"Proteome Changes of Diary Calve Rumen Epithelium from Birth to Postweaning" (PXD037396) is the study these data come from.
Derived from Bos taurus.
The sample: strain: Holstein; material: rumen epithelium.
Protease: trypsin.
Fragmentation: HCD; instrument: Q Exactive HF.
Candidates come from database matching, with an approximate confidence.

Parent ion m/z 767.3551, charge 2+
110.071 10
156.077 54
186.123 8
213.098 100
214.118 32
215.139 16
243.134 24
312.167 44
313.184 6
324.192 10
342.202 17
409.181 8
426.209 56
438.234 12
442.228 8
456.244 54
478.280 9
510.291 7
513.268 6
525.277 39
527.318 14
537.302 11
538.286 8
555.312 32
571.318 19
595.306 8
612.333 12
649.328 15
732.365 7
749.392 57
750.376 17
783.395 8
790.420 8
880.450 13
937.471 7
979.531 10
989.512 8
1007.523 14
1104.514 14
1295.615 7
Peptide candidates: {"TQEAPEESSESALR": "60%"}
Neutral mass: 1532.696 Da
Fragment assignments: 749.39 -> y7 | 1104.51 -> y10 | 732.37 -> y7-NH3
Further peaks fit a co-eluting peptide: EPLRPSQQAPSSSGPPDPQAQK, charge 3, m/z 768.05; its peaks: 571.32 -> y5 | 783.40 -> y7 | 880.45 -> y8 | 937.47 -> y9 | 1007.52 -> b9 | 1295.62 -> y13